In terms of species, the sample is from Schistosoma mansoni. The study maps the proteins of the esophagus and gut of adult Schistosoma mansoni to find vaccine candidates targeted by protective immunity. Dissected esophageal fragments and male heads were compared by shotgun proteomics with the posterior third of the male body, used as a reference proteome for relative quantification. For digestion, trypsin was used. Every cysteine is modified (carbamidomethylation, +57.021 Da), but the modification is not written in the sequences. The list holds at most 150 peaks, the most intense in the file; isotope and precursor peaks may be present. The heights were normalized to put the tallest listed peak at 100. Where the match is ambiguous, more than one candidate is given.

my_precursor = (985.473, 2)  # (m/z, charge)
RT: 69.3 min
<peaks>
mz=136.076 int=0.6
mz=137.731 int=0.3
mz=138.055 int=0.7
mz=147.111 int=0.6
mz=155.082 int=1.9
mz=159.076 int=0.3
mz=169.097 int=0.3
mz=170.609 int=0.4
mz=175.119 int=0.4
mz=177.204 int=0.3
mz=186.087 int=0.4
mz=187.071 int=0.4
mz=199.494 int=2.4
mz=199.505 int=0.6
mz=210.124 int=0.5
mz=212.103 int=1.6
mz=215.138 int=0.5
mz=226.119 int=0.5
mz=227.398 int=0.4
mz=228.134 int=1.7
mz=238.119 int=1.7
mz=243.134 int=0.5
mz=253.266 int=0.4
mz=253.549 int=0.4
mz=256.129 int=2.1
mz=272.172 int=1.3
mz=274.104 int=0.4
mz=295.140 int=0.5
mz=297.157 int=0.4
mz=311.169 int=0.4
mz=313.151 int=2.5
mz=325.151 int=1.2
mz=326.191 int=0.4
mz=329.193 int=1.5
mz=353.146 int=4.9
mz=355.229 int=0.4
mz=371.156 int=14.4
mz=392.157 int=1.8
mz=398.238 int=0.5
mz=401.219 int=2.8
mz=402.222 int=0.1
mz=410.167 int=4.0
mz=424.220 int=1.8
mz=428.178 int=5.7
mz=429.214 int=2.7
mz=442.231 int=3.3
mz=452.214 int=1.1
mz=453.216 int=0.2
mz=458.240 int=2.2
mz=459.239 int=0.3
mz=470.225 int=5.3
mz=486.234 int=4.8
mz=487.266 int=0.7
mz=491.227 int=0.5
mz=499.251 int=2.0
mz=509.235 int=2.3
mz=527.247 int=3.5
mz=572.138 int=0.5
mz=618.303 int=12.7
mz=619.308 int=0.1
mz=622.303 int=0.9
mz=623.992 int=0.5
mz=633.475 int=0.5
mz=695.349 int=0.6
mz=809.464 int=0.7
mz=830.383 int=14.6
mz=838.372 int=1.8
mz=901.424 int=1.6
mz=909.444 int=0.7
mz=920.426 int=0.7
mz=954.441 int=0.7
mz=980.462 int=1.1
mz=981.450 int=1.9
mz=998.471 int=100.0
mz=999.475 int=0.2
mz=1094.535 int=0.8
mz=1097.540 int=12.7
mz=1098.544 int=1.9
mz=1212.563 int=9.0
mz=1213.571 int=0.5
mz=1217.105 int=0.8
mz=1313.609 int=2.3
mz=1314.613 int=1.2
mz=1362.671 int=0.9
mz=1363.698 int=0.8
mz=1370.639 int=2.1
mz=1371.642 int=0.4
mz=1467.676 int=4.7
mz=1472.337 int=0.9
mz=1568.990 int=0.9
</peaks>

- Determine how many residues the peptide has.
  It has 20 residues.

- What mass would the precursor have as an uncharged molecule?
  1968.931 Da, the result of (m/z minus 1.00728) times 2.

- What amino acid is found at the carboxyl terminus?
  Arginine [R].

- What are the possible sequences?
  QGFLGPGTDVPAPDMGTGPR
Match probability: 0.99

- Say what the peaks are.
  y1: 175.119
y2: 272.172
y3: 329.193
y5: 487.266
y6: 618.303
y8: 830.383
y9: 901.424
y10: 998.471
y11: 1097.540
y12: 1212.563
y13: 1313.609
y14: 1370.639
y15: 1467.676
b2: 186.087
y10-H2O: 980.462
y10-NH3: 981.450
y10-NH3^2: 491.227
b4-NH3: 429.214
b5-NH3: 486.234
int GP: 155.082
int GT: 159.076
int PA: 169.097
int GPG: 212.103
int PGT-H2O: 238.119
int PGT: 256.129
int GTD: 274.104
int GPGT: 313.151
int PGTD: 371.156
int PGTDV: 470.225
y6 isotope: 619.308
y10 isotope: 999.475
y11 isotope: 1098.544
y12 isotope: 1213.571
y13 isotope: 1314.613
y14 isotope: 1371.642